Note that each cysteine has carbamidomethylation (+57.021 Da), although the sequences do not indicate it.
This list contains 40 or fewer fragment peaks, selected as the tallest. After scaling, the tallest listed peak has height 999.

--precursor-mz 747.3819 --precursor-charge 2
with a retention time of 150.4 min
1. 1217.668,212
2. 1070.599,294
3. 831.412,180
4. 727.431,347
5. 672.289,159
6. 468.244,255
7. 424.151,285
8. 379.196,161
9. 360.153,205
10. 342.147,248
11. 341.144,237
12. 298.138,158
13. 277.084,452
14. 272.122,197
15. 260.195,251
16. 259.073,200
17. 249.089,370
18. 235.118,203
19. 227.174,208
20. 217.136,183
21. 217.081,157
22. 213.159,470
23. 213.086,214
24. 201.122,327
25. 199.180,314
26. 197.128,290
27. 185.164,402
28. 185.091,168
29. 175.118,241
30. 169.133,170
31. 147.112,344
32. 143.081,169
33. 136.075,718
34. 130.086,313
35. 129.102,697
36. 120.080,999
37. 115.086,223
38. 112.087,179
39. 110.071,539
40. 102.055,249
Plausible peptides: {"M(ox)EFTLEPVAAELK": "90%"}
Modified residues: oxidation on M1 | Formula: C67H108N14O22S | Matched intensity: 49% | Backbone bonds with an ion: 5 of 12 | Taxon: Brugia malayi | Measured neutral mass: 1492.749 Da | Order taken from the database: M1-E2, T4-E6, P7-E11
Assigned peaks: F immonium = 120.080 | y1-H2O = 129.102 | b2 = 277.084 | a2 = 249.089 | y7 = 727.431 | y1 = 147.112 | y1-NH3 = 130.086 | y10 = 1070.599 | b3 = 424.151 | PVAAE internal = 468.244 | y2 = 260.195 | E immonium = 102.055 | b2-CH4SO = 213.086 | y11 = 1217.668 | b3-CH4SO = 360.153 | b2-H2O = 259.073 | AAE internal = 272.122

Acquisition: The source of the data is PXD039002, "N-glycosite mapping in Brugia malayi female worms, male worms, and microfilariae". Biological source: Brugia malayi. Recorded for this sample: material: whole worms; time: adult male; treatment: PNGase F deglycosylation in 18O water; extract: total tryptic peptides (no enrichment). The peptides come from proteins digested with trypsin. Instrument: Q Exactive.